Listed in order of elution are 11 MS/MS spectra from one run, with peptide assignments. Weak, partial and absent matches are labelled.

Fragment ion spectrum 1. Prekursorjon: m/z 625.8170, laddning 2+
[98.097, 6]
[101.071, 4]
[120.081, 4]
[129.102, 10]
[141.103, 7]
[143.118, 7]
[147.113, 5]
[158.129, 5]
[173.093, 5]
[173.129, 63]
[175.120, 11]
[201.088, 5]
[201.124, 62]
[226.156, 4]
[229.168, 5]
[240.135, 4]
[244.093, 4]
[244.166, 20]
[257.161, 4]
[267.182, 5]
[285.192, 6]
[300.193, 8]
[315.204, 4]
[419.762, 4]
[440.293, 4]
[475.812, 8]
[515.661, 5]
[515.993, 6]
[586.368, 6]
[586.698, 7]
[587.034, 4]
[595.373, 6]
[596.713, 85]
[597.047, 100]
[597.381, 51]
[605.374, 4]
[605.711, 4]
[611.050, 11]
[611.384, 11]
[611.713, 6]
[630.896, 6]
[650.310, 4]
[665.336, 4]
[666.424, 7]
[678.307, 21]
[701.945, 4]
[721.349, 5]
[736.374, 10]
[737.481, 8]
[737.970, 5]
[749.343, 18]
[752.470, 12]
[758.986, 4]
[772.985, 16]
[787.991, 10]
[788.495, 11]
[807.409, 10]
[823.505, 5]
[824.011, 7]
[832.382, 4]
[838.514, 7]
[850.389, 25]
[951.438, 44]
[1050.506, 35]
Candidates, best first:
1) TVVTTAGTTS[+27.9949]ER: tentative
2) TVVTTAGT[+27.9949]TSER: doubtful
3) TVVTTAGTT[+27.9949]SER: doubtful
Positional isomers that this scan does not fully resolve.
Identified fragments under the best match: {"175.12": "y1", "678.31": "y6", "749.34": "y7", "850.39": "y8", "951.44": "y9", "1050.51": "y10", "201.12": "b2", "300.19": "b3", "832.38": "y8-H2O", "173.13": "a2"}

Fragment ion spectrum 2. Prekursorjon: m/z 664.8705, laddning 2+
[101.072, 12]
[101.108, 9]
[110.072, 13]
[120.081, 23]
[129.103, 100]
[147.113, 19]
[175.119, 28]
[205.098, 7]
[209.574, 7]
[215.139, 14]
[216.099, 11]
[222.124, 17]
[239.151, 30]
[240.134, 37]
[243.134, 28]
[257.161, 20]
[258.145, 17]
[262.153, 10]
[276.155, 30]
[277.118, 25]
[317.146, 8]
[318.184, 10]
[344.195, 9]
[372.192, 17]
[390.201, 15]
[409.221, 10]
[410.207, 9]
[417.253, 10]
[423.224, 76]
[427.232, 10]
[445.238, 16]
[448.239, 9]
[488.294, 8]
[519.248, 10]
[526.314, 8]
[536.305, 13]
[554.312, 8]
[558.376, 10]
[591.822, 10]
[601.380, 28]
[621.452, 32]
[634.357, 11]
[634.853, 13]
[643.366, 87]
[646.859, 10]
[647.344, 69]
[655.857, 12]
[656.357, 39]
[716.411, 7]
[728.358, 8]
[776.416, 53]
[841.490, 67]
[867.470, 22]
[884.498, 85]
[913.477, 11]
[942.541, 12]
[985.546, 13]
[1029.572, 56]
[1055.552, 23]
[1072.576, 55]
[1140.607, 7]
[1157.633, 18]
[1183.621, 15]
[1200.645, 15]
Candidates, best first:
1) KQSTPADIAAK[+43.0058]R: fairly confident
Calculated mass: 1327.7208 Da; Residues the ladder does not order: P5-A6, A10-K11
Identified fragments: {"175.12": "y1", "417.25": "y3", "488.29": "y4", "601.38": "y5", "716.41": "y6", "884.50": "y8", "985.55": "y9", "1072.58": "y10", "1200.65": "y11", "257.16": "b2", "344.20": "b3", "445.24": "b4", "728.36": "b7", "867.47": "y8-NH3", "1055.55": "y10-NH3", "1183.62": "y11-NH3", "591.82": "y11-H2O++", "239.15": "b2-H2O", "240.13": "b2-NH3", "427.23": "b4-H2O", "101.11": "a1", "655.86": "parent-H2O++", "656.36": "parent-NH3++", "317.15": "int. QST", "101.07": "immonium Q"}

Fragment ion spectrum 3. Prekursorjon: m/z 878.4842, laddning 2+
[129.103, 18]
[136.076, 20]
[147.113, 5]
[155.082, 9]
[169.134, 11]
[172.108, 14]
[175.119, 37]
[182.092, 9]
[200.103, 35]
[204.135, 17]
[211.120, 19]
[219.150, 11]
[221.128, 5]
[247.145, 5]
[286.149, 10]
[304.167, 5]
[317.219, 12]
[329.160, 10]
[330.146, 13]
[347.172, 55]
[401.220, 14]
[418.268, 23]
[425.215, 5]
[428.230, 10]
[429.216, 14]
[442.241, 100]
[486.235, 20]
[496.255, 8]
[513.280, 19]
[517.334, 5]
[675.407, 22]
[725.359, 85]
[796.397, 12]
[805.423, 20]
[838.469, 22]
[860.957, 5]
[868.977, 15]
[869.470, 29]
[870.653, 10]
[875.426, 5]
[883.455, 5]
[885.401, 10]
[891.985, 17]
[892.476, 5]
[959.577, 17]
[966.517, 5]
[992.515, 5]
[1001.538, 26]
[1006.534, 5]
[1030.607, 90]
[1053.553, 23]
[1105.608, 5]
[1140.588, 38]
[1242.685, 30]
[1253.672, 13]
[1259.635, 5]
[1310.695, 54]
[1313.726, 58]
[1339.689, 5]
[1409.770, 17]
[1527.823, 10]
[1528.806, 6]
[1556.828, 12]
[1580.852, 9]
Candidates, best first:
1) ARVDAPDAPVLSFLQR isolated at M+1: confident
Calculated mass: 1753.9475 Da; Residues the ladder does not order: A1-R2, V3-D4, P6-D7, P9-V10, S12-Q15
Identified fragments: {"175.12": "y1", "959.58": "y8", "1030.61": "y9", "1242.69": "y11", "1313.73": "y12", "1527.82": "y14", "442.24": "b4", "513.28": "b5", "725.36": "b7", "796.40": "b8", "992.52": "b10", "1105.61": "b11", "1580.85": "b15", "286.15": "y2-NH3", "211.12": "b2-NH3", "425.22": "b4-NH3", "496.26": "b5-NH3", "868.98": "parent-H2O++", "869.47": "parent-NH3++"}

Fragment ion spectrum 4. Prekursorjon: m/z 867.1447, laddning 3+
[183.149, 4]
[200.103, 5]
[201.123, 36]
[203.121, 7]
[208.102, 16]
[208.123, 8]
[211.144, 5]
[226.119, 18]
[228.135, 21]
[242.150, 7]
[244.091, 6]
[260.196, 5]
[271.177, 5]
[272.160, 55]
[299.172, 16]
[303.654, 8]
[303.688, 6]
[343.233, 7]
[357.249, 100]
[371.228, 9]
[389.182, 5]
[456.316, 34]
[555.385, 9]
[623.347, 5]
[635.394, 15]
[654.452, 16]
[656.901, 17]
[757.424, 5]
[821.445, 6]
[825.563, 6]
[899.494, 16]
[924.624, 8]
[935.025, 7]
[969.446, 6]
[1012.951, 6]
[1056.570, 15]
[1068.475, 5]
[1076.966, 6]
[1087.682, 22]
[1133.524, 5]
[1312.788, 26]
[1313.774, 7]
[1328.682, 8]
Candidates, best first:
1) SIAVQAATNTTDNPQYVK[+43.0058]VVVPIK: fairly confident
Calculated mass: 2598.4017 Da; Residues the ladder does not order: S1-I2, Q5-N13, P14-Q15, V17-K18, I23-K24
Identified fragments: {"260.20": "y2", "357.25": "y3", "456.32": "y4", "555.39": "y5", "654.45": "y6", "924.62": "y8", "1087.68": "y9", "1312.79": "y11", "656.90": "y11++", "201.12": "b2", "272.16": "b3", "371.23": "b4", "623.35": "b7-H2O", "343.23": "a4", "183.15": "int. PI-CO", "200.10": "int. QA", "211.14": "int. PI", "226.12": "int. PQ", "228.14": "int. VQ", "271.18": "int. VK[+43.0058]", "299.17": "int. AVQ", "389.18": "int. PQY"}

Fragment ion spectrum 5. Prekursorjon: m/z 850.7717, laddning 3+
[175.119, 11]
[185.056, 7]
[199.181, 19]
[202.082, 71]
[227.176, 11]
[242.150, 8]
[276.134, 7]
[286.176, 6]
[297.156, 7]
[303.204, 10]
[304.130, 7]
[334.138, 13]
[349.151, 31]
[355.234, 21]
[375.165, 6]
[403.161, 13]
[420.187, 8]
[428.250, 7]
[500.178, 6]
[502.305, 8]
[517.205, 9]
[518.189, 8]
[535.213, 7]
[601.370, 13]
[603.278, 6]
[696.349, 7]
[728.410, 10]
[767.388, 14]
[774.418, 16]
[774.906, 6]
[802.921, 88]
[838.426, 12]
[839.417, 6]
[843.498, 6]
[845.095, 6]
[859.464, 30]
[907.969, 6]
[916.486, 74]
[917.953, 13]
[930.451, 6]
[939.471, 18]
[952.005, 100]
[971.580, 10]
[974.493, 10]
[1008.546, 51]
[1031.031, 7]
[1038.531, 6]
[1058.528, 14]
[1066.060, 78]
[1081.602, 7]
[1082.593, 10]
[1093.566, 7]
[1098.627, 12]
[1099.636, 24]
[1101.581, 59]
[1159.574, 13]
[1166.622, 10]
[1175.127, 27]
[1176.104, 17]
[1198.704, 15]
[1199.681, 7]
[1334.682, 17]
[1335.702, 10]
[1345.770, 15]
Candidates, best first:
1) SNFADLANIGGRPAGAVTAAC[+71.0371]FLSR: doubtful
2) SNFADIANIGGRPAGAVTAAC[+71.0371]FLSR: doubtful
Mass alone cannot separate the I and L versions.
Identified fragments under the best match: {"175.12": "y1", "696.35": "y5", "767.39": "y6", "838.43": "y7", "939.47": "y8", "1038.53": "y9", "1334.68": "y13", "774.42": "y15++", "802.92": "y16++", "859.46": "y17++", "916.49": "y18++", "952.01": "y19++", "1008.55": "y20++", "1066.06": "y21++", "1101.58": "y22++", "202.08": "b2", "349.15": "b3", "420.19": "b4", "535.21": "b5", "907.97": "y18-NH3++", "185.06": "b2-NH3", "403.16": "b4-NH3", "517.21": "b5-H2O", "518.19": "b5-NH3", "845.10": "parent-NH3+++", "297.16": "int. PAGA", "334.14": "int. FAD"}

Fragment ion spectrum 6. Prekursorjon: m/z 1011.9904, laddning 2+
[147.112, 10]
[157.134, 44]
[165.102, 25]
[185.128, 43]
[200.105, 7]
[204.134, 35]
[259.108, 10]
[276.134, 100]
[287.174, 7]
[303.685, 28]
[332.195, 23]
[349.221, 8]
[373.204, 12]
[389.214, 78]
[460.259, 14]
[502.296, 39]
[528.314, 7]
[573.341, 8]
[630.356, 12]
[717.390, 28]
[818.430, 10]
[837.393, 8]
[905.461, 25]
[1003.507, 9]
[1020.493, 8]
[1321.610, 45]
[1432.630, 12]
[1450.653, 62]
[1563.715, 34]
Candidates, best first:
1) AIFQLEN[-17.0265]GFDSTSGALGQGK: leaning
Identified fragments: {"147.11": "y1", "204.13": "y2", "389.21": "y4", "502.30": "y5", "630.36": "y7", "717.39": "y8", "818.43": "y9", "905.46": "y10", "1020.49": "y11", "1321.61": "y14", "1563.72": "y16", "185.13": "b2", "332.20": "b3", "460.26": "b4", "573.34": "b5", "1003.51": "b9", "1450.65": "b14", "837.39": "y17-H2O++", "1432.63": "b14-H2O", "157.13": "a2", "276.13": "int. FQ"}

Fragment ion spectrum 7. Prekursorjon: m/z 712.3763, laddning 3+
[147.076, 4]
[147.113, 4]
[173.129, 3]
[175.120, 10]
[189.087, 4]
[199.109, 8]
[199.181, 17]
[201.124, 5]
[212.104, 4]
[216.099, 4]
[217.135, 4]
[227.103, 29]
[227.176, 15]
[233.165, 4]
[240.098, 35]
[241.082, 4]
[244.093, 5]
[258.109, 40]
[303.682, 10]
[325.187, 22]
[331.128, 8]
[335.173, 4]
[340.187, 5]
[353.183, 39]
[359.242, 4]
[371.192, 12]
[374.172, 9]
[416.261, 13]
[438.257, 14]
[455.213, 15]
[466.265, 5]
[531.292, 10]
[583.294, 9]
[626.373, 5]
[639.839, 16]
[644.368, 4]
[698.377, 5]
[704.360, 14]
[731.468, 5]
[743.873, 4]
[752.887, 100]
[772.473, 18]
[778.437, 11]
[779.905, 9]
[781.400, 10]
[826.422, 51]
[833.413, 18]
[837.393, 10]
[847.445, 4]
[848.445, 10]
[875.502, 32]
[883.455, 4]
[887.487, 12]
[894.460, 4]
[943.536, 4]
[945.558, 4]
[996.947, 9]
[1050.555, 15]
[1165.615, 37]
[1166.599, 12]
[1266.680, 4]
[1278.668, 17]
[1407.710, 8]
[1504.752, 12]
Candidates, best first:
1) EQIIFPEIDYDKID[+57.0215]ALR: tentative
Identified fragments: {"175.12": "y1", "359.24": "y3", "531.29": "y4", "644.37": "y5", "772.47": "y6", "887.49": "y7", "1050.56": "y8", "583.29": "y9++", "1278.67": "y10", "639.84": "y10++", "1407.71": "y11", "704.36": "y11++", "1504.75": "y12", "752.89": "y12++", "826.42": "y13++", "258.11": "b2", "371.19": "b3", "626.37": "y5-H2O", "743.87": "y12-H2O++", "240.10": "b2-H2O", "241.08": "b2-NH3", "353.18": "b3-H2O", "466.27": "b4-H2O", "199.11": "int. PE-CO", "199.18": "int. II-CO", "216.10": "int. D[+57.0215]A-CO", "227.10": "int. PE", "227.18": "int. II", "244.09": "int. D[+57.0215]A", "340.19": "int. PEI", "374.17": "int. FPE", "455.21": "int. PEID"}

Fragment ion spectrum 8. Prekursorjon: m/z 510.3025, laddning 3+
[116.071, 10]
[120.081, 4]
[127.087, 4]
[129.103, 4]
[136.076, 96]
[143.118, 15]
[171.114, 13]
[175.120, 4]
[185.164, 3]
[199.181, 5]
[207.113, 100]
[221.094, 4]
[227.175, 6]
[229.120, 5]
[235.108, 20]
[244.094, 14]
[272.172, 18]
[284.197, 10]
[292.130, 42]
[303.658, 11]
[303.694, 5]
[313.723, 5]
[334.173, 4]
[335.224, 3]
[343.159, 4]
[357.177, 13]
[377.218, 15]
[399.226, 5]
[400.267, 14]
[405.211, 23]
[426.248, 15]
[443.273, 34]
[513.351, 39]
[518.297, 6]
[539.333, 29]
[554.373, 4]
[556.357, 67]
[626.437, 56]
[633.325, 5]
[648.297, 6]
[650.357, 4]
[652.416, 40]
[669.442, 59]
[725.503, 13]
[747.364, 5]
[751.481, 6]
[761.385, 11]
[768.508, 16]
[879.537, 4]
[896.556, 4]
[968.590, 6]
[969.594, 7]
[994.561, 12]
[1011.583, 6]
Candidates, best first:
1) AYGLIDQVLLK[+43.0058]RP: fairly confident
Calculated mass: 1527.8773 Da; Residues the ladder does not order: A1-Y2
Identified fragments: {"116.07": "y1", "272.17": "y2", "443.27": "y3", "556.36": "y4", "669.44": "y5", "335.22": "y5++", "768.51": "y6", "1011.58": "y8", "235.11": "b2", "292.13": "b3", "405.21": "b4", "518.30": "b5", "633.33": "b6", "761.39": "b7", "426.25": "y3-NH3", "539.33": "y4-NH3", "652.42": "y5-NH3", "751.48": "y6-NH3", "879.54": "y7-NH3", "994.56": "y8-NH3", "207.11": "a2", "377.22": "a4", "143.12": "int. GL-CO", "171.11": "int. GL", "199.18": "int. LI-CO", "221.09": "int. YG", "227.18": "int. LI", "229.12": "int. ID", "244.09": "int. DQ", "284.20": "int. GLI", "343.16": "int. DQV", "357.18": "int. IDQ", "399.23": "int. GLID", "136.08": "immonium Y"}

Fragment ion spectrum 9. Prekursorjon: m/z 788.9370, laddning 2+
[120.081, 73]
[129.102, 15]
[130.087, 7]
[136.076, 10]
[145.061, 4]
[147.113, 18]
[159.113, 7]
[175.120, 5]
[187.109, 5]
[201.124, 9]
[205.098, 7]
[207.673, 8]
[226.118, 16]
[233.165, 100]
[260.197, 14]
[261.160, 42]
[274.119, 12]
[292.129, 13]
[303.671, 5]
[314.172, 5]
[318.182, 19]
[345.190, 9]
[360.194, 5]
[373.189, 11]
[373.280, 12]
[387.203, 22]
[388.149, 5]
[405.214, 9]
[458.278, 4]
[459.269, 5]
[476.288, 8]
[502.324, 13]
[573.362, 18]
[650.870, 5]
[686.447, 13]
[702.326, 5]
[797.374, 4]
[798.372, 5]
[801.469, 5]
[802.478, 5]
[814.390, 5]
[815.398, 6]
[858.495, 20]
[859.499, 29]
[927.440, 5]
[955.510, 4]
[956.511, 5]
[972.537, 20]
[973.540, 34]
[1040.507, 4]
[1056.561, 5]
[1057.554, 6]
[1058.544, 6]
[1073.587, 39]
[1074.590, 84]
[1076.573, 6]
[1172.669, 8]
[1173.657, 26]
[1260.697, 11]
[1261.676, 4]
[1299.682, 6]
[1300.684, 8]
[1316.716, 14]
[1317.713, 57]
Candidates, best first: no reliable match

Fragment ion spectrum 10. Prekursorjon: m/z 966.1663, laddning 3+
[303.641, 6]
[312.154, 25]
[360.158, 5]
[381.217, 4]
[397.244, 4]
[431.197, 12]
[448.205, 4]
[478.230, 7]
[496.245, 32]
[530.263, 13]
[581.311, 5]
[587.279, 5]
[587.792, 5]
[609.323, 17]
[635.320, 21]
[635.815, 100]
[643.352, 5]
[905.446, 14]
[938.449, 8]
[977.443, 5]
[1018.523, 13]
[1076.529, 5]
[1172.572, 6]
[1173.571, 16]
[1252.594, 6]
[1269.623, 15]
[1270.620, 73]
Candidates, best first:
1) MLDAVIDFLPSPVDIPPVTGELEN[+0.9840]GEK: fairly confident
Calculated mass: 2895.4463 Da; Residues the ladder does not order: M1-D3, D7-F8, P10-I15, T19-E23, N24-K27
Identified fragments: {"448.21": "y4", "977.44": "y9", "1076.53": "y10", "1173.57": "y11", "587.28": "y11++", "1270.62": "y12", "635.82": "y12++", "360.16": "b3", "431.20": "b4", "530.26": "b5", "643.35": "b6", "905.45": "b8", "1018.52": "b9", "1252.59": "y12-H2O", "312.15": "int. PVD", "381.22": "int. PSPV", "496.25": "int. PSPVD", "609.32": "int. PSPVDI"}

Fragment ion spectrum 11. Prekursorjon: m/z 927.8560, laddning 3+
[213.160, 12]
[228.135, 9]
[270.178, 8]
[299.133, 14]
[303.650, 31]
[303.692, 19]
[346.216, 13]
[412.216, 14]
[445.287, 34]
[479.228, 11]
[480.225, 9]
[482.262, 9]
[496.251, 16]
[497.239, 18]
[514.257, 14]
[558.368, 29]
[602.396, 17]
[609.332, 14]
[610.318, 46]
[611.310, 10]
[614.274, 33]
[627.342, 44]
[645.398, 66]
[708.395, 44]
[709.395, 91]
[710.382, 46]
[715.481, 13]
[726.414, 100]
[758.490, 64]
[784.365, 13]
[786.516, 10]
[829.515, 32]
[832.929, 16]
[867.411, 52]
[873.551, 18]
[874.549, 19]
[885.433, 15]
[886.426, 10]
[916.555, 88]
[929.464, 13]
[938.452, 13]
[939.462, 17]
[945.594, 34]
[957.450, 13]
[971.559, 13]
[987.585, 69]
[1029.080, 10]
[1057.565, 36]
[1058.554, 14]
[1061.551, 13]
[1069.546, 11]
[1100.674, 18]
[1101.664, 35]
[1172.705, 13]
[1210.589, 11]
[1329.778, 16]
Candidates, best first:
1) QGNTLIVPSNLSDLGTAIASALSIVK[+43.0058]R: fairly confident
Calculated mass: 2780.5396 Da; Residues the ladder does not order: Q1-L5, P8-L14, G15-A17, K26-R27
Identified fragments: {"346.22": "y2", "445.29": "y3", "558.37": "y4", "645.40": "y5", "758.49": "y6", "829.52": "y7", "916.56": "y8", "987.59": "y9", "1100.67": "y10", "1329.78": "y13", "514.26": "b5", "627.34": "b6", "726.41": "b7", "496.25": "b5-H2O", "497.24": "b5-NH3", "609.33": "b6-H2O", "610.32": "b6-NH3", "708.40": "b7-H2O", "709.40": "b7-NH3", "213.16": "int. IV", "228.14": "int. NL", "299.13": "int. PSN", "412.22": "int. PSNL", "614.27": "int. PSNLSD"}

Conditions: Sample species: Burkholderia sp. H5.7(2011). Sample conditions: strain: SRS-46; genome: SAMN08567954; material: cells; treatment: untreated (no uranium); dose: 0 µM uranium; time: 1 day; medium: 4 M medium with 0.04% yeast extract. The peptides result from digestion with trypsin. Instrument of acquisition: Q Exactive.